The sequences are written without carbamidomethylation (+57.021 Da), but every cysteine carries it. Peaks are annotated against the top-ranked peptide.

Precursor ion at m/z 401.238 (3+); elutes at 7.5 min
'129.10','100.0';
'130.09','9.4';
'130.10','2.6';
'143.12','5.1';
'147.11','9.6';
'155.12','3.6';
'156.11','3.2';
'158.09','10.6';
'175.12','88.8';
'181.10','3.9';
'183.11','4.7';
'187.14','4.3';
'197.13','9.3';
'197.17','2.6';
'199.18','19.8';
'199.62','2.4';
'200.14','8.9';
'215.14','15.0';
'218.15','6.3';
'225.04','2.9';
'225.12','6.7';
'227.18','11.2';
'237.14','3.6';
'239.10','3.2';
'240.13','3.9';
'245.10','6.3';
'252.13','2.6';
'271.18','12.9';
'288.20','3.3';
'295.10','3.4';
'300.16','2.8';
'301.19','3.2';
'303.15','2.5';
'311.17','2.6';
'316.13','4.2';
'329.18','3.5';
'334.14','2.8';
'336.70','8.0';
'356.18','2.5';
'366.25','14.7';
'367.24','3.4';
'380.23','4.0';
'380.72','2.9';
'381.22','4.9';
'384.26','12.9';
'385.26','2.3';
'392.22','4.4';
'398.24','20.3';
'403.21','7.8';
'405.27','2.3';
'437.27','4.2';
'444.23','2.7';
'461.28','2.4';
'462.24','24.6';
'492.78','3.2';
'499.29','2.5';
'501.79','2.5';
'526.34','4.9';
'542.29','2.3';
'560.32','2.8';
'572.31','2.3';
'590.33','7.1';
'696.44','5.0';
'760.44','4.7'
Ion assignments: 147.11 y1 +K, 218.15 y2 +A, 462.24 y4 +PM(ox), 760.44 y7 +GVK(me), 380.72 y7^2+, 437.27 y8^2+ +L, 501.79 y9^2+ +E, 200.14 b2 +AK, 329.18 b3 +E, 499.29 b5 +LG, 492.78 b9^2+, 129.10 y1-H2O, 130.09 y1-NH3, 398.24 y4-CH4SO, 444.23 y4-H2O, 696.44 y7-CH4SO, 405.27 y8-CH4SO^2+, 183.11 b2-NH3, 311.17 b3-H2O, 301.19 a3
Match: AKELGVK(me)PM(ox)AK
Confidence in the match: 0.35
Neutral mass: 1200.692 Da

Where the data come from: Digested with trypsin. Fragmentation by HCD; spectra measured on Q Exactive.